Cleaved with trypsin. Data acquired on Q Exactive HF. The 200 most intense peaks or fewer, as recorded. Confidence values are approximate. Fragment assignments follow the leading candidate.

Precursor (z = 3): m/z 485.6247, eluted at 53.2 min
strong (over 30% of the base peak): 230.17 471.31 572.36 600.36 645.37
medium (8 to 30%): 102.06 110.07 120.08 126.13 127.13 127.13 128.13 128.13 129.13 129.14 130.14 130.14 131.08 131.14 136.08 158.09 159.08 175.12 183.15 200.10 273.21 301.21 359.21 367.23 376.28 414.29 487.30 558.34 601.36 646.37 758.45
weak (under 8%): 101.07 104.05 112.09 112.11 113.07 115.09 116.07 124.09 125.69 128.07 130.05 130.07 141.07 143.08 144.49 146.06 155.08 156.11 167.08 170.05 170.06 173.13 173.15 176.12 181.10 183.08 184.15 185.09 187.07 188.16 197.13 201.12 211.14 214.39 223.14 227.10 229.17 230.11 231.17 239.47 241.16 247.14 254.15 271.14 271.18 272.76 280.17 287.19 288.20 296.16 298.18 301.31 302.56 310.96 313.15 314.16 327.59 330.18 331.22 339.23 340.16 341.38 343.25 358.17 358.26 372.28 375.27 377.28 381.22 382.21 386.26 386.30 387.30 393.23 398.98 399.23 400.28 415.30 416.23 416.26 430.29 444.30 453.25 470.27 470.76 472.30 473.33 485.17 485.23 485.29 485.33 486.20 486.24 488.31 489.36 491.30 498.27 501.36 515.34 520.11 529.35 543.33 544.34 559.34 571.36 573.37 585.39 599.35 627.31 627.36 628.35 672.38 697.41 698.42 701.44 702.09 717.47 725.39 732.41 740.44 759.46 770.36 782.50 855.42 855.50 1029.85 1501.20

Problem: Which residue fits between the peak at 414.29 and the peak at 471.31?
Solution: The gap comes to 57.02. The residue that fits is glycine (G), residue mass 57.02.

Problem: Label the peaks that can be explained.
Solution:
175.12  y1 +R
288.20  y2 +L
416.26  y3 +Q
487.30  y4 +A
558.34  y5 +A
645.37  y6 +S
758.45  y7 +L
855.50  y8 +P
301.21  b1 +(tmt)-A
414.29  b2 +L
471.31  b3 +G
600.36  b4 +E
697.41  b5 +P
158.09  y1-NH3
271.18  y2-NH3
399.23  y3-NH3
470.27  y4-NH3
627.36  y6-H2O
628.35  y6-NH3
740.44  y7-H2O
273.21  a1
386.30  a2
572.36  a4
115.09  int. AA-CO
131.08  int. SA-CO
141.07  int. SA-H2O
143.08  int. AA
159.08  int. SA
173.13  int. LS-CO
183.15  int. PL-CO
187.07  int. GE
200.10  int. AQ
201.12  int. LS
211.14  int. PL
227.10  int. EP
230.11  int. SAA
271.14  int. AAQ
280.17  int. PLS-H2O
298.18  int. PLS
358.17  int. SAAQ
101.07  immonium Q
102.06  immonium E
112.09  immonium R-NH3
230.17  cleaved tag
126.13  tag reporter
127.13  tag reporter
127.13  tag reporter
128.13  tag reporter
128.13  tag reporter
129.13  tag reporter
129.14  tag reporter
130.14  tag reporter
130.14  tag reporter
131.14  tag reporter
176.12  y1 isotope
184.15  int. PL-CO isotope
231.17  cleaved tag isotope
387.30  a2 isotope
415.30  b2 isotope
488.31  y4 isotope
559.34  y5 isotope
573.37  a4 isotope
601.36  b4 isotope
646.37  y6 isotope
698.42  b5 isotope
759.46  y7 isotope

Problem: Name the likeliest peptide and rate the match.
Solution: (tmt)-ALGEPLSAAQLR
Chance of being right: 99%

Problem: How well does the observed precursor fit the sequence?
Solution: +4.6 ppm, based on a calculated m/z of 485.6225.

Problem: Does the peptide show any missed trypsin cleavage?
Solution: No missed cleavages.

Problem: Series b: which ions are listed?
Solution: b1, b2, b3, b4 and b5.